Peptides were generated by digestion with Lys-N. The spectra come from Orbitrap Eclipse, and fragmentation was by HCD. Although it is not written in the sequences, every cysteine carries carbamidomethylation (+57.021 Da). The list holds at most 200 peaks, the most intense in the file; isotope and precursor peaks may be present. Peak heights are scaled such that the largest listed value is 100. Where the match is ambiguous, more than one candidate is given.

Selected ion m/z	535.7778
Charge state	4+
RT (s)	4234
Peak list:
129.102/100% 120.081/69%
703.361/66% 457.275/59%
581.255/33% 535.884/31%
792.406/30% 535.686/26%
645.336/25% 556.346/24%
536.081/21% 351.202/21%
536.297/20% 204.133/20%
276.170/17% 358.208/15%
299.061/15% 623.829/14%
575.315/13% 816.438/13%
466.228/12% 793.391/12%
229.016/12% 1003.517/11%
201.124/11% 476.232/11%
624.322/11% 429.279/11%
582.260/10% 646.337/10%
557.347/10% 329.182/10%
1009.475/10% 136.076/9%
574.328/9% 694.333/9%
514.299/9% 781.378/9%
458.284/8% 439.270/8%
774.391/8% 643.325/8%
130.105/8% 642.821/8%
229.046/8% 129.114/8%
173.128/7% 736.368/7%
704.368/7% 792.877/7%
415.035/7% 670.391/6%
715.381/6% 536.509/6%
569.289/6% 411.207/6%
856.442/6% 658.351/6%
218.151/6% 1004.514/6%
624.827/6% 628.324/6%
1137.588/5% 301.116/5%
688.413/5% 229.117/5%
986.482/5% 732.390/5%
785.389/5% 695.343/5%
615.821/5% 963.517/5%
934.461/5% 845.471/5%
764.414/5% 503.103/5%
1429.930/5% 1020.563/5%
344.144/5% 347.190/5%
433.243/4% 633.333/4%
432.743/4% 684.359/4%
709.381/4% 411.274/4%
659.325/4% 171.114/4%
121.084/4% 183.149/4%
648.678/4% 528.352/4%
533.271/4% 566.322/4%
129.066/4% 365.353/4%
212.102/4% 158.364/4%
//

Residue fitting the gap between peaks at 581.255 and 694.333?
A residue mass of 113.084, that of leucine or isoleucine (L/I), matches the observed gap of 113.078.

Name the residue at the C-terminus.
Glycine [G].

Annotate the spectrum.
* 204.133 = y2 +KG
* 351.202 = y3 +F
* 466.228 = y4 +D
* 581.255 = y5 +D
* 694.333 = y6 +L
* 781.378 = y7 +S
* 1009.475 = y9 +DL
* 1137.588 = y10 +K
* 569.289 = y10²⁺
* 642.821 = y11²⁺ +F
* 792.877 = y14²⁺ +NGE
* 358.208 = b4
* 457.275 = b5 +V
* 556.346 = b6 +V
* 670.391 = b7 +N
* 856.442 = b9 +GE
* 1003.517 = b10 +F
* 566.322 = b11²⁺ +K
* 623.829 = b12²⁺ +D
* 439.270 = b5-H2O
* 986.482 = b10-NH3
* 715.381 = b14-NH3²⁺
* 429.279 = a5
* 528.352 = a6
* 329.182 = internal-GTAV
* 344.144 = internal-LDD
* 120.081 = Imm-F
* 121.084 = Imm-F iso1
* 557.347 = b6 iso1
* 582.260 = y5 iso1
* 643.325 = y11²⁺ iso1
* 695.343 = y6 iso1
* 1004.514 = b10 iso1

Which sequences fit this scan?
KGTAVVNGEFKDLSLDDFKG (firm, 99%)

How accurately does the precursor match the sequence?
Taking 535.7785 as the calculated m/z, the error equals -1.3 ppm.

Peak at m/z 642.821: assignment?
m/z 642.821 is identified as y11²⁺, representing the last 11 residues (FKDLSLDDFKG), charge 2+.